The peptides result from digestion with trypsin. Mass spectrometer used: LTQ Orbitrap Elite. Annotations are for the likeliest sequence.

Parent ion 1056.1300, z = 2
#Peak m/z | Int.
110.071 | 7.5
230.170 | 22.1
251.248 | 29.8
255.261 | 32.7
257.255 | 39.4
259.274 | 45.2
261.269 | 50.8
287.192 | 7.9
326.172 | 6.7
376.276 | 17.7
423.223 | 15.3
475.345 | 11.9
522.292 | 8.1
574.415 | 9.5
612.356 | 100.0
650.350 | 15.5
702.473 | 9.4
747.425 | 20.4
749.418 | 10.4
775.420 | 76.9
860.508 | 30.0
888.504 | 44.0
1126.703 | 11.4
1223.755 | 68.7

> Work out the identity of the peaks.
y1 = 376.28, y2 = 475.35, y3 = 574.42, y4 = 702.47, y8 = 1126.70, y9 = 1223.76, b1 = 287.19, b4 = 612.36, b5 = 775.42, b6 = 888.50, a5 = 747.43, a6 = 860.51, internal-PID = 326.17, internal-PPVE = 423.22, internal-PPVEV = 522.29, internal-PPVEVQ = 650.35, cleaved tag = 230.17

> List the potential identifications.
[+229.1629]-GPIDYIPPVEVQVVK[+229.1629]
How sure: high, 99%

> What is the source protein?
Major vault protein (MGAL_10B012467, A0A8B6H6N9), residues 305 to 319; number of other genes with the same peptide: 1.

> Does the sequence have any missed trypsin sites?
Count: 0.

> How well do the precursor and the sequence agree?
From the calculated m/z, 1056.1295, an error of +0.5 ppm follows.

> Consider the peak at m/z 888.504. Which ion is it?
That's b6 at m/z 888.504, in other words the first 6 residues (GPIDYI), charge 1+.